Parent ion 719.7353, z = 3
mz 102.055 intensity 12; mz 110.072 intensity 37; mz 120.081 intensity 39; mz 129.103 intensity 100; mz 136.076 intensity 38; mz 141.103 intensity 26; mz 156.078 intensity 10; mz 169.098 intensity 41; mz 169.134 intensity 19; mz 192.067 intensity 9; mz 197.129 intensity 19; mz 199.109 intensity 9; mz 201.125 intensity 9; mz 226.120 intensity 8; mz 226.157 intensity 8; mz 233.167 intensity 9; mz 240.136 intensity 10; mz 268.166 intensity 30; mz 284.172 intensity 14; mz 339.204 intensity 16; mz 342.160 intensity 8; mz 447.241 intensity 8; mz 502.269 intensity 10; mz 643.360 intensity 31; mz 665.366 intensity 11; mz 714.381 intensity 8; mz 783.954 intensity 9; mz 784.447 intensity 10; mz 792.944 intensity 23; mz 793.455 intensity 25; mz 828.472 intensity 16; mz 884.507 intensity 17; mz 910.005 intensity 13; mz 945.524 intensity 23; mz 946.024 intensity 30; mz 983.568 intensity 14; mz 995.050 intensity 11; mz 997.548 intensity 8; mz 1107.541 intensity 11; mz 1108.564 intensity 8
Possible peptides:
1. APVAYAPAYAAKVAAVPVYHK, 0.99
Formula: C104H157N25O25
Calculated monoisotopic mass: 2156.1782 Da
Error: +2.7 ppm
Matched intensity: 75%
Protein match: Cuticle protein 7-like (LOC103519424, A0A1S3DIR9)
Location: 174-194
Taxon: Diaphorina citri
Peak assignments: 284.172 (y2), 447.241 (y3), 643.360 (y5), 884.507 (y8), 983.568 (y9), 792.944 (y15^2), 828.472 (y16^2), 910.005 (y17^2), 945.524 (y18^2), 995.050 (y19^2), 169.098 (b2), 268.166 (b3), 339.204 (b4), 502.269 (b5), 129.103 (y1-H2O), 784.447 (y15-NH3^2), 997.548 (b20-NH3^2), 141.103 (a2), 169.134 (int. PV-CO), 197.129 (int. PV), 240.136 (int. APA), 110.072 (H immonium), 136.076 (Y immonium), 946.024 (y18^2 isotope)

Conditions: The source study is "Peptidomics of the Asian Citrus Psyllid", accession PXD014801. The sample under study is from Diaphorina citri. Which protease was used? None; the peptides were measured undigested. The mass spectrometer used for acquisition was Orbitrap Fusion Lumos.